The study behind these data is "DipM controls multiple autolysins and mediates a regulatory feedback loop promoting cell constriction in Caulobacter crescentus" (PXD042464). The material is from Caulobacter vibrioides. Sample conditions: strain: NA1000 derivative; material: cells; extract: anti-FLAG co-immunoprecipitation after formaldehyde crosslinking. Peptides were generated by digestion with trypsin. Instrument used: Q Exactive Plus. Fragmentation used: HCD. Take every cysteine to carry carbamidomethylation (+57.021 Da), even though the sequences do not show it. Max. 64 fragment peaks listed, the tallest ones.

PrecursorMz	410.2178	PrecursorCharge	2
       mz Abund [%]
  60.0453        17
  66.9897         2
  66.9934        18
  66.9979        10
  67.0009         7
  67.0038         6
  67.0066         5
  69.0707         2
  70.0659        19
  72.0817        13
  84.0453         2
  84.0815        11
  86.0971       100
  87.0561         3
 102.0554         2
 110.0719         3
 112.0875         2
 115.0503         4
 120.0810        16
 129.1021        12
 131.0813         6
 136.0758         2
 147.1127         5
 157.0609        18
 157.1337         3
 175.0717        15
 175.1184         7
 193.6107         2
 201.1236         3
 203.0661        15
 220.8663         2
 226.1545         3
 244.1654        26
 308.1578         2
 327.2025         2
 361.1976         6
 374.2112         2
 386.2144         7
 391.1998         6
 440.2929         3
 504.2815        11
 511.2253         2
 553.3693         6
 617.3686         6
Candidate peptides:
  SDILM(ox)PK, high, 99%
Modified residues: oxidation on M5
Formula: C35H62N8O12S
Calculated mass: 818.4208 Da
Error: +0.3 ppm
Bond coverage: 5 of 6
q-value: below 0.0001
Residues whose order the peaks leave open: S1-D2
Labelled peaks: 86.0971 = imm. L/I; 244.1654 = y2; 70.0659 = imm. P; 60.0453 = a1; 175.0717 = a2; 203.0661 = b2; 129.1021 = y1-H2O; 504.2815 = y4; 84.0815 = imm. K-NH3; 617.3686 = y5; 391.1998 = y3; 553.3693 = y5-CH4SO; 147.1127 = y1; 226.1545 = y2-H2O; 327.2025 = y3-CH4SO; 374.2112 = int. ILM(ox)